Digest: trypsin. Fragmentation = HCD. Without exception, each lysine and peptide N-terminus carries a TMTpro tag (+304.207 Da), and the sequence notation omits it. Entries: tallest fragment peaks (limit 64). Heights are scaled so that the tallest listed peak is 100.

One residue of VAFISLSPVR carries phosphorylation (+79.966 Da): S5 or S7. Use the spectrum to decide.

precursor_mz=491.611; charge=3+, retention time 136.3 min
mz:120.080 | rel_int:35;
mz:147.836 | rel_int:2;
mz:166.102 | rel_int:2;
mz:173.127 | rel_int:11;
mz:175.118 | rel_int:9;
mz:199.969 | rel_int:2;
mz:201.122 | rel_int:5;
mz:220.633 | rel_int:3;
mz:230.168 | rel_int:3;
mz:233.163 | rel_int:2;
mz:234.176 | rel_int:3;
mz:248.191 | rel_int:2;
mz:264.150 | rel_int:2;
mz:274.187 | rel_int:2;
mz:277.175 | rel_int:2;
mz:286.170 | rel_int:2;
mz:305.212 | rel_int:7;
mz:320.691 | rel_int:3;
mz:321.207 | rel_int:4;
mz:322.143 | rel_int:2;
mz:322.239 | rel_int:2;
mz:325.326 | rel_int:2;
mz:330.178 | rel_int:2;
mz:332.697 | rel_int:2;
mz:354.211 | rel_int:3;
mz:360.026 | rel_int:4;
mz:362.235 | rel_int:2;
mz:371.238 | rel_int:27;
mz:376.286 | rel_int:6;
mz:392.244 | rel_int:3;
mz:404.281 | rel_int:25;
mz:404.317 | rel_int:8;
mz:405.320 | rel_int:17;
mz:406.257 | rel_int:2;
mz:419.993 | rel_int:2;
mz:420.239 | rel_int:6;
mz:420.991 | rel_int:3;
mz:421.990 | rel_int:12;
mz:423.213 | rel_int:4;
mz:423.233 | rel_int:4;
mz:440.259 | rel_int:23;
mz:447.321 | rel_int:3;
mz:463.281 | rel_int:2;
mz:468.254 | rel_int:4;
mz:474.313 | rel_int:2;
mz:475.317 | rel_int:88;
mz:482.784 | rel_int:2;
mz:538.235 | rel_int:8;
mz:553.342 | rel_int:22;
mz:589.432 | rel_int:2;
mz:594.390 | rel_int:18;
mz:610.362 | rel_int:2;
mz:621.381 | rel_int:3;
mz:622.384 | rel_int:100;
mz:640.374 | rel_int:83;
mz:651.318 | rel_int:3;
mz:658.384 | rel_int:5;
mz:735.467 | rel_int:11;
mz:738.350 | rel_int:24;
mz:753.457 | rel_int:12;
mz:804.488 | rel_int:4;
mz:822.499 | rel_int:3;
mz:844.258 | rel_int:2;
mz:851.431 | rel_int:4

S7 is the site: VAFISLS[+79.9663]PVR. A fit to y4 at 538.235, y5 at 651.318 and b5 at 822.499 is obtained with S7 and not with S5.

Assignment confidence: 99%
Fragment annotation:
y1 175.118
y2 274.187
y3 371.238
y4 538.235
y5 651.318
y6 738.350
y7 851.431
b1 404.281
b2 475.317
b3 622.384
b4 735.467
b5 822.499
y3-NH3 354.211
y4-H3PO4 440.259
y4-H3PO4 2+ 220.633
y5-H3PO4 553.342
y5-H3PO4 2+ 277.175
y6-H3PO4 640.374
y6-H3PO4 2+ 320.691
y7-H3PO4 753.457
b5-H2O 804.488
a1 376.286
a2 447.321
a3 594.390
IS-CO internal 173.127
IS internal 201.122
imm. F 120.080
tag ion 305.212